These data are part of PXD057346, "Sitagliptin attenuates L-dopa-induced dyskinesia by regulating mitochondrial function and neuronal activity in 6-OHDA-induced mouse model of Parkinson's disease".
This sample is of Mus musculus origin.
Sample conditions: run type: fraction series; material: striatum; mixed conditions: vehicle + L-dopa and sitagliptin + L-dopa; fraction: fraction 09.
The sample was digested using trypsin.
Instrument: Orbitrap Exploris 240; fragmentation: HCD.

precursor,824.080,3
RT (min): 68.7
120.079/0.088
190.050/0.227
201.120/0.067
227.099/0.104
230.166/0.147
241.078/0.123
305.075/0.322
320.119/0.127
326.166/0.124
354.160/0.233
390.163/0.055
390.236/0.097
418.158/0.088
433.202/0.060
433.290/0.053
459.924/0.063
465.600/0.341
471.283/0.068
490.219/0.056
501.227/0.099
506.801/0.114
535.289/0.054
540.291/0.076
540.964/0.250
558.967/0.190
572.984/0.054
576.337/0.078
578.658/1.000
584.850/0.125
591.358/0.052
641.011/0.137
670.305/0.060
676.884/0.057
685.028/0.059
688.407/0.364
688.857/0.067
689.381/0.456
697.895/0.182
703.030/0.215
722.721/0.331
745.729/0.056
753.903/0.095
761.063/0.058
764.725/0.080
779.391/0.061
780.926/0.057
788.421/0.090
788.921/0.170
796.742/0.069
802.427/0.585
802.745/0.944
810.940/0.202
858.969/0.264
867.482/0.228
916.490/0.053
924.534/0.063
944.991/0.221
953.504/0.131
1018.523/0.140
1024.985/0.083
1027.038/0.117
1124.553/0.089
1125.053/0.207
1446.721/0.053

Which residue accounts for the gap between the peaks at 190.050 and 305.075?
That is a gap of 115.025, so it matches aspartate (D) (residue mass 115.027).

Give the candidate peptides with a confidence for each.
(+42.01)-M(+15.99)DLFGDLPEPERAPRPSAGK(+229.16) (0.99)

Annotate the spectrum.
120.079  F immonium
190.050  b1
227.099  internal PE
230.166  intact tag
241.078  b2-CH4SO
305.075  b2
320.119  internal FGD
326.166  internal DLP
354.160  b3-CH4SO
390.163  a3
418.158  b3
433.202  internal DLFG
433.290  y2
471.283  y7^2
501.227  b4-CH4SO
506.801  y8^2
576.337  y9-NH3^2
584.850  y9^2
591.358  y4
685.028  y17^3
688.407  y5
689.381  y11-NH3^2
697.895  y11^2
722.721  y18^3
753.903  y12-NH3^2
761.063  y19^3
802.427  y13-NH3^2
802.745  prec-CH4SO^3
810.940  y13^2
858.969  y14-NH3^2
867.482  y14^2
916.490  y15-NH3^2
924.534  y7-NH3
944.991  y16-NH3^2
953.504  y16^2
1018.523  y17-NH3^2
1027.038  y17^2